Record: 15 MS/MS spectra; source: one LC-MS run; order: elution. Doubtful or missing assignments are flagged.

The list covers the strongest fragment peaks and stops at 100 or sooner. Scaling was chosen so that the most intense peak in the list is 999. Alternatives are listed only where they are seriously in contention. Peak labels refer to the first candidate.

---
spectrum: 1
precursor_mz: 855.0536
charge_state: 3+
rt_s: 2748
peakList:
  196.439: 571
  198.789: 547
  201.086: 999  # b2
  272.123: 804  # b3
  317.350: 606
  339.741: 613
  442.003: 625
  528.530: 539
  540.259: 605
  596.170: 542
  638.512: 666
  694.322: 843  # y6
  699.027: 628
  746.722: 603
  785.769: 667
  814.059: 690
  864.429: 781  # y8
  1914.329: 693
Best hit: AEAEAEEPKEEEEEVAVTESTEK (prob. 60%) or none of these (prob. 40%)

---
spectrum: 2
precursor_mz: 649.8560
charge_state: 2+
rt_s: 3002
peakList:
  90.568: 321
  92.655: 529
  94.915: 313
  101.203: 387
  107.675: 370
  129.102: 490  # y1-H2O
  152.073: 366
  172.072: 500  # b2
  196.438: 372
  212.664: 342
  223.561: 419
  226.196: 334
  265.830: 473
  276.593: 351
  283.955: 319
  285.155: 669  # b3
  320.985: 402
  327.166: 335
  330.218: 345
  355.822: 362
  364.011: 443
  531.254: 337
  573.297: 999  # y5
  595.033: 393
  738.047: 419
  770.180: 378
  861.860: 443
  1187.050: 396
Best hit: NGIAGVLTPSNQK (prob. 90%)
Theoretical neutral mass: 1297.6990 Da; Precursor mass error: -1.2 ppm; Matched intensity: 23%; Cleavages seen: 3 of 12

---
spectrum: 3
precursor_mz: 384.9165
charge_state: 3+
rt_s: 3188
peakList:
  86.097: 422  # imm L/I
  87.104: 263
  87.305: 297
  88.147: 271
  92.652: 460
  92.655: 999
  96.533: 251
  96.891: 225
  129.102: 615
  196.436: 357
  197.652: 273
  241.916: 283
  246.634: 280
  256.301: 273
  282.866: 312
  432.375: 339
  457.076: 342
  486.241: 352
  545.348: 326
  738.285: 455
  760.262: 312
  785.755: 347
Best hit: KPNLQKLRR (prob. 60%) or none of these (prob. 40%)

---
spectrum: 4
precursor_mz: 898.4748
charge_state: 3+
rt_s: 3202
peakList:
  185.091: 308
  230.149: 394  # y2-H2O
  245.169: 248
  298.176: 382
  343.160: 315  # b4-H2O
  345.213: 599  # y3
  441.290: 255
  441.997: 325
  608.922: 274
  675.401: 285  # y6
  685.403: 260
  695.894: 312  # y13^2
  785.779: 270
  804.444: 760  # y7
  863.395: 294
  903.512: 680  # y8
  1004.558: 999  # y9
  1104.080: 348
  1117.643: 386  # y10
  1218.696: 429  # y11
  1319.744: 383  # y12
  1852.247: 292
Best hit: GTTTKPVETTASEATTLTVETTKPTK (prob. 90%)
Theoretical neutral mass: 2692.4018 Da; Precursor mass error: +0.3 ppm; Matched intensity: 63%; Cleavages seen: 9 of 25

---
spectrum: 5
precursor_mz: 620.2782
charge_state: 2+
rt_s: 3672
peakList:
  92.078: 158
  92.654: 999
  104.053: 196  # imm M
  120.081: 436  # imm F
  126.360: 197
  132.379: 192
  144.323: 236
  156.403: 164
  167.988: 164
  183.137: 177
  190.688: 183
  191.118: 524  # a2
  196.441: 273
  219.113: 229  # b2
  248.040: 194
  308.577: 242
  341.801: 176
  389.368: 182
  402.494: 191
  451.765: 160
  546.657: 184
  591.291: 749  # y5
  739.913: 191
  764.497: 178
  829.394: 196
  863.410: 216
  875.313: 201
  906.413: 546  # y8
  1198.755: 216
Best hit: AFDPSMPSTMR (prob. 90%)
Theoretical neutral mass: 1238.5424 Da; Precursor mass error: -0.4 ppm; Matched intensity: 34%; Cleavages seen: 3 of 10

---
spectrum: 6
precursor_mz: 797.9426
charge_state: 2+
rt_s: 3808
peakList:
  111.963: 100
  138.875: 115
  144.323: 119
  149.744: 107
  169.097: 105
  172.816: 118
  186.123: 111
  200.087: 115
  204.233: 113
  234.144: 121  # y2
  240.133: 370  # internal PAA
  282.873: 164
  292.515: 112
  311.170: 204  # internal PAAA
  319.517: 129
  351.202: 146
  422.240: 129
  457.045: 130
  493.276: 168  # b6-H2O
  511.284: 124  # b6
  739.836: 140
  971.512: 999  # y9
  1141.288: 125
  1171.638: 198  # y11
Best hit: LPAAASLPAQDVQVSK (prob. 90%)
Theoretical neutral mass: 1593.8726 Da; Precursor mass error: -1.2 ppm; Matched intensity: 51%; Cleavages seen: 4 of 15

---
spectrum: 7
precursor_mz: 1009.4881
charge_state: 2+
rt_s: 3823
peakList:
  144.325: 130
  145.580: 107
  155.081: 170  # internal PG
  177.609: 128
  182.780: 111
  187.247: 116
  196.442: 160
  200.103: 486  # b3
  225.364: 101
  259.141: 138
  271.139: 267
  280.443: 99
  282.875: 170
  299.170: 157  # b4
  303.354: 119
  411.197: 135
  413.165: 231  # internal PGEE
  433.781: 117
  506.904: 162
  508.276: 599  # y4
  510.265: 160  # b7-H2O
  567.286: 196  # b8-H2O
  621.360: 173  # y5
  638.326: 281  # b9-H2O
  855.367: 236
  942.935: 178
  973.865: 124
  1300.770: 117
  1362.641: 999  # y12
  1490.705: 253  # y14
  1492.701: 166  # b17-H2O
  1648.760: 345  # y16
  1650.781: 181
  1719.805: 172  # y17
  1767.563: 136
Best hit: GAAVAGTGAPGEEEEALPTYK (prob. 90%)
Theoretical neutral mass: 2016.9640 Da; Precursor mass error: -1.2 ppm; Matched intensity: 59%; Cleavages seen: 7 of 20

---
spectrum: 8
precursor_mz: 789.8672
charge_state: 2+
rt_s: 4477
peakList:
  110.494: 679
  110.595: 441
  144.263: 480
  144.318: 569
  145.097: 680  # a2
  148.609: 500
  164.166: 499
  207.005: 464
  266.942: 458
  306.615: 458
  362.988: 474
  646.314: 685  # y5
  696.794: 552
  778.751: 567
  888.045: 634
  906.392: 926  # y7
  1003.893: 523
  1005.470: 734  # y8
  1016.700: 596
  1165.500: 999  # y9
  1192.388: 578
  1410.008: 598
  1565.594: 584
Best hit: TALQC(cam)VMEVDEQR (prob. 90%)
Theoretical neutral mass: 1577.7178 Da; Precursor mass error: +1.3 ppm; Matched intensity: 29%; Cleavages seen: 4 of 12

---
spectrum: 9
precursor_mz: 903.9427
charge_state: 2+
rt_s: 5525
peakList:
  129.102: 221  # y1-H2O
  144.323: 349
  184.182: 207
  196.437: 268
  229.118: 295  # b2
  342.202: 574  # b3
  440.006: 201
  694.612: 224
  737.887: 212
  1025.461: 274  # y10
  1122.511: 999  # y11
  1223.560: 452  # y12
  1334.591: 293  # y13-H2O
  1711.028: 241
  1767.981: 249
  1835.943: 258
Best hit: LDLIETPESAVC(cam)SSASK (prob. 90%)
Theoretical neutral mass: 1805.8717 Da; Precursor mass error: -0.5 ppm; Matched intensity: 58%; Cleavages seen: 5 of 16

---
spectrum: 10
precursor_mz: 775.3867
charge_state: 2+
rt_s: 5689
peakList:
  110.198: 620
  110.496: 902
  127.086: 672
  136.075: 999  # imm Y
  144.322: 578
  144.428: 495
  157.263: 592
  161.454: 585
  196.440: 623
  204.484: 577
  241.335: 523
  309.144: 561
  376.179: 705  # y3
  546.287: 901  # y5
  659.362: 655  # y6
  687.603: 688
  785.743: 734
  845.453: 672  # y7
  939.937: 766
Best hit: LGQDYQWIGLNDK (prob. 90%)
Theoretical neutral mass: 1548.7573 Da; Precursor mass error: +1.0 ppm; Matched intensity: 31%; Cleavages seen: 4 of 12

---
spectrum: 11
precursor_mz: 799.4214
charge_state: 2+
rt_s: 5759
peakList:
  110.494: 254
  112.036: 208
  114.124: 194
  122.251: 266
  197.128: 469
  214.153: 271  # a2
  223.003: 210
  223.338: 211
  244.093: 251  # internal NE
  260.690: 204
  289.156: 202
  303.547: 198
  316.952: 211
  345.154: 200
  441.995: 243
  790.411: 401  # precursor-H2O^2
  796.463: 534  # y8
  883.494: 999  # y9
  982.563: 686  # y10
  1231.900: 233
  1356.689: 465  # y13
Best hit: QLMNEVSGLSLGPPR (prob. 90%)
Theoretical neutral mass: 1596.8294 Da; Precursor mass error: -0.7 ppm; Matched intensity: 52%; Cleavages seen: 4 of 14

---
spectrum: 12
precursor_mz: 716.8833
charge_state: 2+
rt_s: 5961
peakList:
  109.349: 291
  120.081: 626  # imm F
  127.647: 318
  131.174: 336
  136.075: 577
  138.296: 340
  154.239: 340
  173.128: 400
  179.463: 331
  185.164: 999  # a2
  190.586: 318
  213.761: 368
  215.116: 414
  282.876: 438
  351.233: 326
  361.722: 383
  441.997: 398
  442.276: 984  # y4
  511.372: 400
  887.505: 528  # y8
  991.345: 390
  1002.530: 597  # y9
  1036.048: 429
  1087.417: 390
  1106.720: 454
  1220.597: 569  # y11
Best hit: IVSMDANFIPVAR (prob. 90%)
Theoretical neutral mass: 1431.7544 Da; Precursor mass error: -1.7 ppm; Matched intensity: 36%; Cleavages seen: 4 of 12

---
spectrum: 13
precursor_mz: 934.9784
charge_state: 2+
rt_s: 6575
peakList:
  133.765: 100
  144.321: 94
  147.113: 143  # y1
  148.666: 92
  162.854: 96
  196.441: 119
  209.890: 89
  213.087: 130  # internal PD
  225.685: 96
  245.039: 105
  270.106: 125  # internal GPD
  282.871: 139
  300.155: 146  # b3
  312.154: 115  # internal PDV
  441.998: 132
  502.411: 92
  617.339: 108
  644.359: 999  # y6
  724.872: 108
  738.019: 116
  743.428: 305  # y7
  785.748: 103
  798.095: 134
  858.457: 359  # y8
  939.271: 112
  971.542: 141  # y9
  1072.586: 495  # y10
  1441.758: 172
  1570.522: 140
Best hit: ADIEGPDVTIDVPEIGTK (prob. 90%)
Theoretical neutral mass: 1867.9415 Da; Precursor mass error: +0.4 ppm; Matched intensity: 58%; Cleavages seen: 7 of 17

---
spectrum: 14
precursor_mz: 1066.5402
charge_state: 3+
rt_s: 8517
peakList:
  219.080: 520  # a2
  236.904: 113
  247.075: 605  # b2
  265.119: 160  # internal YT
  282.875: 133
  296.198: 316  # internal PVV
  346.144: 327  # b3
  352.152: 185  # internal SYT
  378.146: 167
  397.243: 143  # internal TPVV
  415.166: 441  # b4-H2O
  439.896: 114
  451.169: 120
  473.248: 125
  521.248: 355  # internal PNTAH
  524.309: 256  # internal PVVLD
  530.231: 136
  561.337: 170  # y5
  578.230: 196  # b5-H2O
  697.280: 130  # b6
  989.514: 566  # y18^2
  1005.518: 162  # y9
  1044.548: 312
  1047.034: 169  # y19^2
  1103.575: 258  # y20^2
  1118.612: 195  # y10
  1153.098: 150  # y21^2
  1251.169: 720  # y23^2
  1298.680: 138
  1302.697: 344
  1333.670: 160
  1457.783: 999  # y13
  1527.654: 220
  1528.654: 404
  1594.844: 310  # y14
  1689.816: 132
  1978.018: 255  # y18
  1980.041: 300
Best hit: DMVSYTPVVLDPNTAHPELILSEDLSSVR (prob. 90%)
Theoretical neutral mass: 3196.5962 Da; Precursor mass error: +0.8 ppm; Matched intensity: 72%; Cleavages seen: 12 of 28

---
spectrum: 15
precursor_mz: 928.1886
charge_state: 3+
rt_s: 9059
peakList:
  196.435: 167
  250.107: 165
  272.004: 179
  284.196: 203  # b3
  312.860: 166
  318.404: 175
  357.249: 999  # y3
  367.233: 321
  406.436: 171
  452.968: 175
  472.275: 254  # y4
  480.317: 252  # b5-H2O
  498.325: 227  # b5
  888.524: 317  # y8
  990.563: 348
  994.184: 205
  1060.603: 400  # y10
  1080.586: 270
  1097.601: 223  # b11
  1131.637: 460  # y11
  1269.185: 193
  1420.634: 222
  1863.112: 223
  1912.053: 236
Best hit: IGILTPGTALC(cam)LLEAQAATGFIVDPLK (prob. 90%)
Theoretical neutral mass: 2781.5350 Da; Precursor mass error: +3.2 ppm; Matched intensity: 51%; Cleavages seen: 8 of 26

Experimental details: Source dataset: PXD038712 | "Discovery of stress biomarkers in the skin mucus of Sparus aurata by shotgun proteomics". Derived from Sparus aurata. Sample details: material: skin mucus; treatment: hypoxia. Digestion protease: trypsin. Recorded on Q Exactive.